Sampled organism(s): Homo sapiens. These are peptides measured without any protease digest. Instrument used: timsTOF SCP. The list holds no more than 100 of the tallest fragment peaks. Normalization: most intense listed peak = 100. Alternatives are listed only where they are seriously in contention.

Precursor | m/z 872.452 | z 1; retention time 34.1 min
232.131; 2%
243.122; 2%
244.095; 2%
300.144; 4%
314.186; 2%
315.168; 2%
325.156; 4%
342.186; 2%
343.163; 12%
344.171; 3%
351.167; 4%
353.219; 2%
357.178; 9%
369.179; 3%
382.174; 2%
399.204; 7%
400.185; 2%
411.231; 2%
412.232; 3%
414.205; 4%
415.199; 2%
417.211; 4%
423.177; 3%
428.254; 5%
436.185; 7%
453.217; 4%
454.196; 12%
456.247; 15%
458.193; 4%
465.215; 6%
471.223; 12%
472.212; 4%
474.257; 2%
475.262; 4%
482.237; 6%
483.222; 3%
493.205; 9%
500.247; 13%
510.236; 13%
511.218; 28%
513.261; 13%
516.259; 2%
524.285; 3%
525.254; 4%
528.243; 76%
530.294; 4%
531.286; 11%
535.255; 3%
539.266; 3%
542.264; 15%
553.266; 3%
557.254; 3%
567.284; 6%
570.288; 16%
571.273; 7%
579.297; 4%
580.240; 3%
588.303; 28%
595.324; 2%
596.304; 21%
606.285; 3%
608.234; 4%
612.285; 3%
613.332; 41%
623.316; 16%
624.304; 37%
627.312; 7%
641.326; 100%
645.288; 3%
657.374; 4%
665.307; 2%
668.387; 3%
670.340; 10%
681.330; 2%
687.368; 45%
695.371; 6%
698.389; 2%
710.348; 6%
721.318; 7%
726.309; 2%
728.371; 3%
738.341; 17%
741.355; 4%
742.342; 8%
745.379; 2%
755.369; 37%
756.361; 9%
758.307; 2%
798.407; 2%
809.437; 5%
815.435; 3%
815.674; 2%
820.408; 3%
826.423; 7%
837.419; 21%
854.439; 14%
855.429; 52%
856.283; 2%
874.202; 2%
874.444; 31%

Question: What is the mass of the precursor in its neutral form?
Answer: M = (m/z − 1.00728) × 1 = 871.445 Da.

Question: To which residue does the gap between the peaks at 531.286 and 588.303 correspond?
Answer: The gap comes to 57.017. The residue that fits is glycine (G), residue mass 57.021.

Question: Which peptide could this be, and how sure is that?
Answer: GQVGGEINV
ID confidence: very strong, 99%

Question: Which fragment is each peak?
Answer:
b7	641.326
b6	528.243
prec-NH3	855.429
y7	687.368
a7	613.332
b7-NH3	624.304
b8	755.369
b6-NH3	511.218
y6	588.303
b8-NH3	738.341
y6-H2O	570.288
b7-H2O	623.316
y4-H2O	456.247
prec-H2O	854.439
y5-H2O	513.261
a6	500.247
b6-H2O	510.236
VGGE internal	343.163
y5	531.286
y7-NH3	670.340
b8 13C	756.361
EIN internal	357.178
y6-NH3	571.273
b5	399.204
GEIN internal	414.205
b4-NH3	325.156
VGGE internal 13C	344.171
y8	815.435
b4	342.186
y8-NH3	798.407
a4	314.186
y2	232.131
GGE internal	244.095
y4	474.257
b5-NH3	382.174

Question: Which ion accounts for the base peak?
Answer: m/z 641.326 is assigned as b7, that is, the first 7 residues (GQVGGEI), charge 1+.

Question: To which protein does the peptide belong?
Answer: Keratin, type I cytoskeletal 17 (KRT17, Q04695), residues 231 to 239.

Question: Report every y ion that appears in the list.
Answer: y2, y4, y5, y6, y7 and y8.